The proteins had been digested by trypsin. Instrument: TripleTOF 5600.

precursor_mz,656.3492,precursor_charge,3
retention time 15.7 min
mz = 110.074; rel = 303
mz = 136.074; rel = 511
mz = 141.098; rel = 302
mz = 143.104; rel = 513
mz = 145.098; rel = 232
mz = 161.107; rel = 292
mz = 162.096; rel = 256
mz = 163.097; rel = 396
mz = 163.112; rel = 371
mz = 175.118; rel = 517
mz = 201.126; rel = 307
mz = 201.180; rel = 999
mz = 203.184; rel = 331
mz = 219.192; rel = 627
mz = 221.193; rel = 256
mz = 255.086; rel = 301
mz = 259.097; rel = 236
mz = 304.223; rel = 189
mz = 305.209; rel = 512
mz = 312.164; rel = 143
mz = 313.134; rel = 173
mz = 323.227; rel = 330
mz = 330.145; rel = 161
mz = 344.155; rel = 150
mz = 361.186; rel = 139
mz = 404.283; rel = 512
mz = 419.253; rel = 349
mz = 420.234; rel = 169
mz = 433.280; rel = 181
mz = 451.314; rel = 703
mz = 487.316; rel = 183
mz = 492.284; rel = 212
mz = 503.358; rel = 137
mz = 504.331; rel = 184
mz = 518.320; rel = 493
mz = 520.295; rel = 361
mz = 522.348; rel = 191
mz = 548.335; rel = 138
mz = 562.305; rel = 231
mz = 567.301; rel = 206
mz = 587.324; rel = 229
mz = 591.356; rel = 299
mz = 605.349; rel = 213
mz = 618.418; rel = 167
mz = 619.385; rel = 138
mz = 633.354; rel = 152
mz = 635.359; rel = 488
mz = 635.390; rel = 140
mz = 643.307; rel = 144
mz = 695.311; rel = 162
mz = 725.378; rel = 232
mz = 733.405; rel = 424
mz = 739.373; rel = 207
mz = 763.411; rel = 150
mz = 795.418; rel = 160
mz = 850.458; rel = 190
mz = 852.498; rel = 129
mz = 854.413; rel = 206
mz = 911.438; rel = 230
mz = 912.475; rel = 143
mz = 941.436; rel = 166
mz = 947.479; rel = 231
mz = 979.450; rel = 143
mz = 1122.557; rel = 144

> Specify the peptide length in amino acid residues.
Length: 15 residues.

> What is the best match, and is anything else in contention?
1. (itraq8)-VNSQLSSPSQPYSLR: 99%

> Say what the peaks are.
immonium Y 136.074
y1 175.118
b1 404.283
b2 518.320
y4-H2O 520.295
b3 605.349
y5 635.359
y13++ 725.378
b4 733.405
y6 763.411
y7 850.458
y8 947.479

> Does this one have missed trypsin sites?
Zero.

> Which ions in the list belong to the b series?
b1, b2, b3 and b4.